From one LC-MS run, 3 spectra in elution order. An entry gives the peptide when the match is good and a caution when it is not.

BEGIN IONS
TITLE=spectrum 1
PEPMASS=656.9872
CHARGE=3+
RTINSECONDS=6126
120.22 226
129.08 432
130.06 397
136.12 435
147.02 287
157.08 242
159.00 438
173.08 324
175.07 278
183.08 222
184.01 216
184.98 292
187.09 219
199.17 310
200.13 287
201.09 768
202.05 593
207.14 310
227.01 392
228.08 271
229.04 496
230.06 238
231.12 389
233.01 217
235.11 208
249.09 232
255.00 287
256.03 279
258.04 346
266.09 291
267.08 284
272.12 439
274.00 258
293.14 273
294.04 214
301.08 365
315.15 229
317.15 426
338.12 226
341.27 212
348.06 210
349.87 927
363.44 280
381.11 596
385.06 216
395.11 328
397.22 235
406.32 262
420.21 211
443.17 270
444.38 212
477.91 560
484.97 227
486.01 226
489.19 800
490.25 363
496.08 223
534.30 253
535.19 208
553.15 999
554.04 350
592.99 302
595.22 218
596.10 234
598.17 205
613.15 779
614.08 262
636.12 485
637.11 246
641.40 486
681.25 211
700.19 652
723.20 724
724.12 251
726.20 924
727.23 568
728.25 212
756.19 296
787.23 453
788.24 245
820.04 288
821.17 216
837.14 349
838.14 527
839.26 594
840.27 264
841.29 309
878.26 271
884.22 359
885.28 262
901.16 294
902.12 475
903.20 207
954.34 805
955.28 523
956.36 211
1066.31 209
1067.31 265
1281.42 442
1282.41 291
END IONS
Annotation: y1 at 147.02 | y3 at 381.11 | y4 at 496.08 | y5 at 553.15 | y6 at 700.19 | y7 at 787.23 | y8 at 902.12 | b2 at 266.09 | b3 at 395.11 | b5 at 613.15 | b6 at 726.20 | b7 at 839.26 | b7++ at 420.21 | b8 at 954.34 | b8++ at 477.91 | b9 at 1067.31 | b9++ at 534.30 | b15++ at 838.14 | b5-H2O at 595.22 | b5-NH3 at 596.10 | y5 M+1 at 554.04 | b5 M+1 at 614.08 | b6 M+1 at 727.23 | y7 M+1 at 788.24 | b7 M+1 at 840.27 | y8 M+1 at 903.20 | b8 M+1 at 955.28
Likeliest peptide: KHEAFLLDLN[+0.9840]SFGDSM[+15.9949]K (likely); else KHEAFLLDLNSFGDSM[+15.9949]K picked at isotope +1 (unlikely)
Either deamidation, or the instrument picked a heavier isotope.

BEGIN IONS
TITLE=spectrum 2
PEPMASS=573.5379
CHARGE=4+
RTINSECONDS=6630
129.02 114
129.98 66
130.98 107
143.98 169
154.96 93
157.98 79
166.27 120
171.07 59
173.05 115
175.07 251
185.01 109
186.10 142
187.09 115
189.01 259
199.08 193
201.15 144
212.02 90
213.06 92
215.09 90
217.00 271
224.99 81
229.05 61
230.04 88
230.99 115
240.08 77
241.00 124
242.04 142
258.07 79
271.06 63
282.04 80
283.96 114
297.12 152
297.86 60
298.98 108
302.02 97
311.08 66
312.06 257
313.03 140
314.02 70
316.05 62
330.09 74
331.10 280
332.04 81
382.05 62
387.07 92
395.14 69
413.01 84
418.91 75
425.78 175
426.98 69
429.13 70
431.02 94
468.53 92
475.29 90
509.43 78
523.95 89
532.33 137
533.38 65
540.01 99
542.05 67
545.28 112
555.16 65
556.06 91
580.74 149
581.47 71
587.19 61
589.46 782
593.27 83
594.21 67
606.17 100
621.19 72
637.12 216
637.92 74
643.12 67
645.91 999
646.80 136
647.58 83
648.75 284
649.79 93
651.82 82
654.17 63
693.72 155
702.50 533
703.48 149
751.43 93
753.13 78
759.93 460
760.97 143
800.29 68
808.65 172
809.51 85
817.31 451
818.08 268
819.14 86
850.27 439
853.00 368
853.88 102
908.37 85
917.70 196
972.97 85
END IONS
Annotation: y1 at 175.07 | y2 at 331.10 | y4 at 593.27 | y9++ at 589.46 | y10++ at 645.91 | y11++ at 702.50 | y12++ at 759.93 | y13++ at 817.31 | y14++ at 853.00 | y15++ at 917.70 | b2 at 217.00 | b3 at 330.09 | b5 at 587.19 | b15++ at 850.27 | y1-NH3 at 157.98 | y3-NH3 at 429.13 | b2-H2O at 199.08 | b3-H2O at 312.06 | a2 at 189.01 | a3 at 302.02
Likeliest peptide: DTLQEAN[+0.9840]DILNNLKDFDRR (probable)
Elemental formula: C96H155N29O36

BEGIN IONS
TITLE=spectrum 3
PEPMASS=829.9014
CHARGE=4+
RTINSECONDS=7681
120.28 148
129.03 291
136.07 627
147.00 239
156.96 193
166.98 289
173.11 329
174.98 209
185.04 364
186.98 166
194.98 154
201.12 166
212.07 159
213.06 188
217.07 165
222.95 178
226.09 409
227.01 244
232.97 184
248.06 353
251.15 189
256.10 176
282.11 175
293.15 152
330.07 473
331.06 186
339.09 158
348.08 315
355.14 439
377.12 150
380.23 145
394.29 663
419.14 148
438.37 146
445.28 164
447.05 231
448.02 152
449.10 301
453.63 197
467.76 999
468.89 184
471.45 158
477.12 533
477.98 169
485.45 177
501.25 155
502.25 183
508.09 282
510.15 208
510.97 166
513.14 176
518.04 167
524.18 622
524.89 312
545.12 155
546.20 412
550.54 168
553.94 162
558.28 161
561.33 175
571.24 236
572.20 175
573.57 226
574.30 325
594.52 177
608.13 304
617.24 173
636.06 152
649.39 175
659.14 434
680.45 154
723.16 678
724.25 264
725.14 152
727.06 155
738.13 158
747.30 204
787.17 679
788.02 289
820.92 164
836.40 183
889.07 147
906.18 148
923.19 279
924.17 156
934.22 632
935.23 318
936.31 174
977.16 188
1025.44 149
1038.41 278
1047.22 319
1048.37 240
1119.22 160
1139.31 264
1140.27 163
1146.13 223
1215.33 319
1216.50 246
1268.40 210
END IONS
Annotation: y1 at 147.00 | y2 at 248.06 | y3 at 377.12 | y4 at 508.09 | y5 at 636.06 | y6 at 723.16 | y7 at 836.40 | y8 at 923.19 | y9 at 1038.41 | y10 at 1139.31 | y11 at 1268.40 | y13++ at 747.30 | b2 at 194.98 | b4 at 447.05 | b5 at 546.20 | b6 at 659.14 | b6++ at 330.07 | b7 at 787.17 | b7++ at 394.29 | b8 at 934.22 | b8++ at 467.76 | b9 at 1047.22 | b9++ at 524.18 | b11++ at 617.24 | a2 at 166.98 | Imm-Y at 136.07 | y6 M+1 at 724.25 | b7 M+1 at 788.02 | y8 M+1 at 924.17 | b8 M+1 at 935.23 | b9 M+1 at 1048.37 | y10 M+1 at 1140.27
Likeliest peptide: GHDHVLQFLVSIPSYEPQETDSLSQMETK picked at isotope +1 (probable)
Elemental formula: C145H223N37O50S

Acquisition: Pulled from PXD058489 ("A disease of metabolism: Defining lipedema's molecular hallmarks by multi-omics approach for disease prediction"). The sample material stems from Homo sapiens. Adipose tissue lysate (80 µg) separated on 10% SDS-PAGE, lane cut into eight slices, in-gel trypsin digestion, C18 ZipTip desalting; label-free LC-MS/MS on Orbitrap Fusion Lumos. Conditions of this sample: run type: fraction series; material: subcutaneous adipose tissue; fraction: gel slice 1. Enzymatic digestion was performed using trypsin. The mass spectrometer was Orbitrap Fusion Lumos. The fragment scans are low resolution (about ±0.5 m/z).